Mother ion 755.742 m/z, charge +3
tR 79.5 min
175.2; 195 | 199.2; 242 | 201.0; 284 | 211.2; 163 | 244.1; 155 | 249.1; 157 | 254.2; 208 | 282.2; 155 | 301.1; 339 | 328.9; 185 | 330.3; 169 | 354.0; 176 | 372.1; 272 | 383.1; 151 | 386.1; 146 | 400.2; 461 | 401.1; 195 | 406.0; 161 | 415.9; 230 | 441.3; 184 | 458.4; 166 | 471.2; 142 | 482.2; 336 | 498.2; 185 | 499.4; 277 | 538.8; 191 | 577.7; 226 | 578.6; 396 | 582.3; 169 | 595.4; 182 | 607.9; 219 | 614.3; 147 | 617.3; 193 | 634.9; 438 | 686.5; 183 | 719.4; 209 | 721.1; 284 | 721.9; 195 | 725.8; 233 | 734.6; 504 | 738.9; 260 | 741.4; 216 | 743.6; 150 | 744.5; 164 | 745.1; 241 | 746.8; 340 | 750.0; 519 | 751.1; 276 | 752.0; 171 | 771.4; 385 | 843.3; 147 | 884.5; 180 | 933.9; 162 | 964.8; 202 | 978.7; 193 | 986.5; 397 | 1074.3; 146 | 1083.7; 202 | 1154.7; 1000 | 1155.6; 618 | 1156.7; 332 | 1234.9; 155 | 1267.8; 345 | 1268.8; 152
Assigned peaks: [(175.2, "y1"), (744.5, "y6"), (986.5, "y8"), (1154.7, "y10"), (1267.8, "y11"), (734.6, "y13++"), (1083.7, "y21++"), (499.4, "b6"), (614.3, "b7"), (400.2, "y3 or b5"), (933.9, "y17++ or b19++"), (750.0, "precursor-H2O+++"), (1155.6, "y10 isotope"), (1268.8, "y11 isotope")]
Best hit: VGGDAVDIATVLPALEETNPKR (prob. 0.99)
Mods: none
Elemental formula: C98H165N27O34
Explained intensity: 32%
Cleavages seen: 9 of 21
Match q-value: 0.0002
Observed mass: 2264.204 Da
Residues whose order the peaks leave open: G2-V6, I8-A9, T10-V11, P13-A14, L15-E16, E17-K21

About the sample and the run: Source organism: Methylorubrum extorquens PA1. Sample conditions: strain: PA1; material: bacterial cells; setting: in planta (Arabidopsis thaliana phyllosphere). Digestion of the proteins employed trypsin. Fragmentation was carried out by HCD, with Orbitrap Fusion as the instrument. Low-resolution MS/MS; allow 0.5 m/z on fragment masses.